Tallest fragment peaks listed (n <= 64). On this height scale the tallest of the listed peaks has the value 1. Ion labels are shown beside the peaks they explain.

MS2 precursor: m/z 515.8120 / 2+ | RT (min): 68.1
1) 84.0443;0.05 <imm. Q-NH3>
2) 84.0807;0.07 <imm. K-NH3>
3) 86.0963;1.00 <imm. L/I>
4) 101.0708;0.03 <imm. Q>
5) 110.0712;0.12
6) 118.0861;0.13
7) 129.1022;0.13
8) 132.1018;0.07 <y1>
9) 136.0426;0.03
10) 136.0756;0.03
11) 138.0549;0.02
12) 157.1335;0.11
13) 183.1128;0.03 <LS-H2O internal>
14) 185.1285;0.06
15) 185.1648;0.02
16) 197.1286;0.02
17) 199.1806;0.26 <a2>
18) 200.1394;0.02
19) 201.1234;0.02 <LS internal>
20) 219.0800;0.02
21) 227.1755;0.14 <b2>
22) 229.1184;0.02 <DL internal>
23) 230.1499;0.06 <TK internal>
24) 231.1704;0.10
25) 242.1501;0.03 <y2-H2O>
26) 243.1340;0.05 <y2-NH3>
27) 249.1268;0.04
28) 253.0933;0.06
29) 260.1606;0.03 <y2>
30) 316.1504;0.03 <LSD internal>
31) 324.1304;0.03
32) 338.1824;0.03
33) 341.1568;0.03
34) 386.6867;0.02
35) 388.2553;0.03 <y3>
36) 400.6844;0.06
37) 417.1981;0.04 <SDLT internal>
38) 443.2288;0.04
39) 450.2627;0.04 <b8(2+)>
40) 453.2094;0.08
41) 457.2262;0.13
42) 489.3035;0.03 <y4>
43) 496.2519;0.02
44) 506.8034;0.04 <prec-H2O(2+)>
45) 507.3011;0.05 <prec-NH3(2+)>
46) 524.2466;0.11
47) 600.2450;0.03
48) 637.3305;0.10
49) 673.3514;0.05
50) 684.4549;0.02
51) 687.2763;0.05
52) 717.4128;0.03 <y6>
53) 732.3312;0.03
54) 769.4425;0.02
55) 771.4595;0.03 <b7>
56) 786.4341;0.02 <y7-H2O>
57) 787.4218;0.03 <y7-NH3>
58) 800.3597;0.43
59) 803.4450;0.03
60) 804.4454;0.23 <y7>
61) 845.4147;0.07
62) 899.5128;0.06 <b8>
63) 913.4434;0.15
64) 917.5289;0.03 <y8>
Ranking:
1. LLSDLTKQI - 95%
2. LLSKSIEQL - 5%
The evidence is split between these peptides.
Modified residues: none; Elemental formula: C46H83N11O15; Calculated monoisotopic mass: 1029.6070 Da; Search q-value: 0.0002; Protein: Thioredoxin-dependent peroxide reductase, mitochondrial (PRDX3, P30048); Taxon: Homo sapiens; Observed mass: 1029.609 Da; Residues whose order the peaks leave open: D4-L5

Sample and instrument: Material from Homo sapiens was analysed. Conditions of this sample: run type: fraction series; strain: SK-N-MC expressing HLA-A*02:01; material: cells; health: Ewing sarcoma; treatment: interferon gamma; dose: 100 IU/mL; time: 24 h; extract: HLA class I peptides (bb7.2 immunoprecipitation); fraction: 1. No enzymatic digestion preceded the measurement of these peptides. Measured on Orbitrap Fusion (HCD).